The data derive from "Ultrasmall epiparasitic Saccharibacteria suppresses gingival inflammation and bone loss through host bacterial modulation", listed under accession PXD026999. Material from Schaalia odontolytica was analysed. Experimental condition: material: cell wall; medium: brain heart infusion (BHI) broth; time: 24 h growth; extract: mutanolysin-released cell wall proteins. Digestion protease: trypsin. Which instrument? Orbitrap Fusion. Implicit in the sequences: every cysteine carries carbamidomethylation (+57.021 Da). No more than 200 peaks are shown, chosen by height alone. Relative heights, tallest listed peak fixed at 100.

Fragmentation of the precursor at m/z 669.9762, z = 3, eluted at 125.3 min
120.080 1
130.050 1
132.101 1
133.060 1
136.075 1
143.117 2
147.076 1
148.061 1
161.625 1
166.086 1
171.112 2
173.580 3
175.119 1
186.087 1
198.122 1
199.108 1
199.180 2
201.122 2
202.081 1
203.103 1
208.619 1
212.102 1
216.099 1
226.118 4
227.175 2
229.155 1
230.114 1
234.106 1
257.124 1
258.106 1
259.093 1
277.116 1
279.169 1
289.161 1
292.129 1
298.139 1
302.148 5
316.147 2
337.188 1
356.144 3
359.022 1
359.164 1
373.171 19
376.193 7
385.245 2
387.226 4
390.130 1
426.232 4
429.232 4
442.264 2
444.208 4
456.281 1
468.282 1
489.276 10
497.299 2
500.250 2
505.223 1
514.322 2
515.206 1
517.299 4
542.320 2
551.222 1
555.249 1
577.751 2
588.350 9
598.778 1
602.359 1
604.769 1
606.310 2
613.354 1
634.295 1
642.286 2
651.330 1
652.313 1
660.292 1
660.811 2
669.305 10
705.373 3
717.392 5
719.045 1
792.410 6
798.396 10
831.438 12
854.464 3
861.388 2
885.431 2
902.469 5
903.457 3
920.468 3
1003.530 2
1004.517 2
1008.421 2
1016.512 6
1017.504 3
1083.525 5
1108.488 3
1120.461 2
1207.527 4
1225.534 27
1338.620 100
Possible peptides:
* QTGSGTQSNMNANEVISNR: 99%
Molecular formula: C77H130N28O33S | Intensity explained: 19% | Cleavages seen: 12 of 18
Labelled peaks: 175.119 (y1), 212.102 (b2-H2O), 230.114 (b2), 289.161 (y2), 359.164 (y3-NH3), 376.193 (y3), 489.276 (y4), 500.250 (y9-NH3 2+), 515.206 (b6-NH3), 588.350 (y5), 642.286 (b7-H2O), 660.292 (b7), 717.392 (y6), 831.438 (y7), 861.388 (y16 2+), 885.431 (y8-NH3), 902.469 (y8), 1016.512 (y9)